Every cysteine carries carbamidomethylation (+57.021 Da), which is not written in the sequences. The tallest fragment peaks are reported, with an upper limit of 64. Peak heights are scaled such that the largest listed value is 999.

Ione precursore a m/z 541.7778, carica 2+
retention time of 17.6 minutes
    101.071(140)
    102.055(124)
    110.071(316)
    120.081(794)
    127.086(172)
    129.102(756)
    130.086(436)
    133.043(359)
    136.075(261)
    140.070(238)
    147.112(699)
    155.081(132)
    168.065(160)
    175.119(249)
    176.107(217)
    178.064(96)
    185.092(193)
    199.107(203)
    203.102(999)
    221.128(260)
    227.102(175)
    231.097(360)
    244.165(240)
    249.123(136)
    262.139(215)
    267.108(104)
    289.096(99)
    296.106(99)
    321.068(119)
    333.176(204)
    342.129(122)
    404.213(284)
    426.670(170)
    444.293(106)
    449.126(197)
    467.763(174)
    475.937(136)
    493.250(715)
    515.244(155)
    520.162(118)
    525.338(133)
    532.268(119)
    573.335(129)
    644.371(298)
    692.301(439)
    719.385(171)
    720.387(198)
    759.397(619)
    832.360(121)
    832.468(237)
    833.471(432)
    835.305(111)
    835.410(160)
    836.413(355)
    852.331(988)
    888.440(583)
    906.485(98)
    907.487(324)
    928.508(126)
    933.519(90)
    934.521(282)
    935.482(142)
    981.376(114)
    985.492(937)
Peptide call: PPEDAEVVAR 0.99
Elemental formula: C46H75N13O17
Error: +0.6 ppm
Bonds covered: 7 of 9
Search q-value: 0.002
Neutral mass: 1081.541 Da
Specificity: one end was not made by the enzyme
Fragment annotation: y9 = 985.492, y9++ = 493.250, y7 = 759.397, y8 = 888.440, y6 = 644.371, y1 = 175.119, y5 = 573.335, imm. E = 102.055, internal PED = 342.129, y4 = 444.293

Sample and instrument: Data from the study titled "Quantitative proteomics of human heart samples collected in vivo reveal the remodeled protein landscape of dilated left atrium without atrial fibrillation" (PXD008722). Source species: Homo sapiens. Sample details: material: right atrium biopsy; clinical group: mitral valve regurgitation; fraction: 11. Peptides were generated by digestion with trypsin. Fragment spectra were generated by HCD and measured on Q Exactive.